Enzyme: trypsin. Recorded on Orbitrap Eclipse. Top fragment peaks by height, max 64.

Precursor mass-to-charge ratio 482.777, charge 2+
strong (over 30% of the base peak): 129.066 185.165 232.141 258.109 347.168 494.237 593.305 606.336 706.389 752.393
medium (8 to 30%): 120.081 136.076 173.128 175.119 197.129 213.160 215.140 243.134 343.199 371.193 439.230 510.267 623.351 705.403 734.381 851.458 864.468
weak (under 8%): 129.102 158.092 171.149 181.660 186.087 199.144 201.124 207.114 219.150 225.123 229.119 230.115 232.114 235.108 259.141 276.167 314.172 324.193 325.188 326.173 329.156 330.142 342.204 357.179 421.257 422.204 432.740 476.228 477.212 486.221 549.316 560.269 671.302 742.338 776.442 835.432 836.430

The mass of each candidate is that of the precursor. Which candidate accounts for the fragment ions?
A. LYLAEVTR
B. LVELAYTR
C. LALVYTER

Choice B, LVELAYTR.

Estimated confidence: 99%
Interpreted peaks: {"y6": 752.393, "a2": 185.165, "y5": 623.351, "y4": 510.267, "y1": 175.119, "b2": 213.160, "y3": 439.230, "y7": 851.458, "Imm-Y": 136.076, "y6-H2O": 734.381, "b3": 342.204, "y2": 276.167, "y1-NH3": 158.092, "y2-NH3": 259.141, "y3-NH3": 422.204, "b3-H2O": 324.193}
Apparently also in the isolation window: VVDGDGQAVGGAFVR (3+), giving b2 199.144, b3 314.172, b4 371.193, y3 421.257, b5 486.221, y5 549.316, y6 606.336, b7 671.302, y7 705.403, b8 742.338, y8 776.442